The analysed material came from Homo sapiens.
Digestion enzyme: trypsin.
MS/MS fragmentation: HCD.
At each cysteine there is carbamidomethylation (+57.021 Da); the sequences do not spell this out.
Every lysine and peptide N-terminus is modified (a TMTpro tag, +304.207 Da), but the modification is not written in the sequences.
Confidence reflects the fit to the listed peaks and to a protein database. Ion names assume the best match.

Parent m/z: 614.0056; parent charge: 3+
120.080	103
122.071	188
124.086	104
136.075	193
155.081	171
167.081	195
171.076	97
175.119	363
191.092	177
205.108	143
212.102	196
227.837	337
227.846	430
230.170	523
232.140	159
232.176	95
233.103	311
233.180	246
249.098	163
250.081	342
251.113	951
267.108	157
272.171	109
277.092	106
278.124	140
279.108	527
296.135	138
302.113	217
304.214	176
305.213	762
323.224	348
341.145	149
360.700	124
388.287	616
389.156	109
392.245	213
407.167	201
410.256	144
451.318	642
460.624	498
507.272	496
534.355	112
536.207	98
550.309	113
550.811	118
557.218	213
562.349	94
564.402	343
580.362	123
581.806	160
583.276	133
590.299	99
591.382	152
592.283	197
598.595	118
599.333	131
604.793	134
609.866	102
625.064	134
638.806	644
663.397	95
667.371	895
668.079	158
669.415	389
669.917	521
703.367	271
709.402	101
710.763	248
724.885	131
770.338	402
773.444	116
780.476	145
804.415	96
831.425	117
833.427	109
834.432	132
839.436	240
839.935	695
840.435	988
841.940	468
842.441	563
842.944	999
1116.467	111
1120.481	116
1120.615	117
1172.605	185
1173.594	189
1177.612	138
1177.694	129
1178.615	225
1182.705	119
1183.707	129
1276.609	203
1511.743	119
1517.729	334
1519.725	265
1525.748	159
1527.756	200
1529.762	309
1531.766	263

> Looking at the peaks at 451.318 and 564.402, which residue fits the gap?
The observed gap, 113.084, agrees with the residue mass of leucine or isoleucine (L/I), 113.084.

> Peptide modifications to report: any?
Reportable modification: yes; deamidation on N2.

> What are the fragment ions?
451.318 -> y1 | 564.402 -> y2 | 780.476 -> y4 | 1120.615 -> y7 | 667.371 -> y9^2+ | 724.885 -> y10^2+ | 392.245 -> b1 | 507.272 -> b2 | 360.700 -> b4^2+ | 1276.609 -> b9 | 638.806 -> b9^2+ | 703.367 -> b4-17 | 305.213 -> intact tag

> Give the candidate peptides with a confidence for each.
SN(+0.98)GRPNETDIK (prob. 0.99)